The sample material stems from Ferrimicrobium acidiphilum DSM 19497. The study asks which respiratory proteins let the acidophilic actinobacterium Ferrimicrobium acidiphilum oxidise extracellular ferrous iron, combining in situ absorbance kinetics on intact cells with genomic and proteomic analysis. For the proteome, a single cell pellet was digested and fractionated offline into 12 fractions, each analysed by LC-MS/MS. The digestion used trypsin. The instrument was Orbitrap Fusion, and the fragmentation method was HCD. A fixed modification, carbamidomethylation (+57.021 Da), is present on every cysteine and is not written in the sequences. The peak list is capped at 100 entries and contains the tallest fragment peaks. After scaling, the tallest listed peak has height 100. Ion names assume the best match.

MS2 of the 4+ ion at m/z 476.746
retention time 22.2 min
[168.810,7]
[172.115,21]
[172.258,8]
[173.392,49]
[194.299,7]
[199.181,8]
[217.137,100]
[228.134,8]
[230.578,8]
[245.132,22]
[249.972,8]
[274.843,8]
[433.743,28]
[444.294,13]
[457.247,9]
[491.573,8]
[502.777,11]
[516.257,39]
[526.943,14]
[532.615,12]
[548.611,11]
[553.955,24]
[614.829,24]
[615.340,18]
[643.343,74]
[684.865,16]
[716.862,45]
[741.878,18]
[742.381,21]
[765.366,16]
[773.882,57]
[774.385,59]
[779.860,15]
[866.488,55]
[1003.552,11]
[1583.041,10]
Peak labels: 217.137 = a2, 228.134 = y6^3+, 245.132 = b2, 433.743 = y8^2+, 444.294 = y4, 516.257 = y14^3+, 553.955 = y15^3+, 614.829 = y11^2+, 643.343 = y12^2+, 684.865 = y13-CH4SO^2+, 716.862 = y13^2+, 741.878 = y14-CH4SO^2+, 742.381 = y14-CH4SO^2+ iso1, 765.366 = y14-NH3^2+, 773.882 = y14^2+, 774.385 = y14^2+ iso1, 866.488 = y8, 1003.552 = y9
Suggested sequence: MIINM[+15.9949]GPQHPSTHGVLR, 99%
Elemental formula: C81H134N26O23S2
Calculated mass: 1902.9557 Da
Taxon: Ferrimicrobium acidiphilum
Neutral mass: 1902.955 Da
Order not shown by the fragments: M1-I2, P7-Q8, P10-S11, T12-H13, G14-R17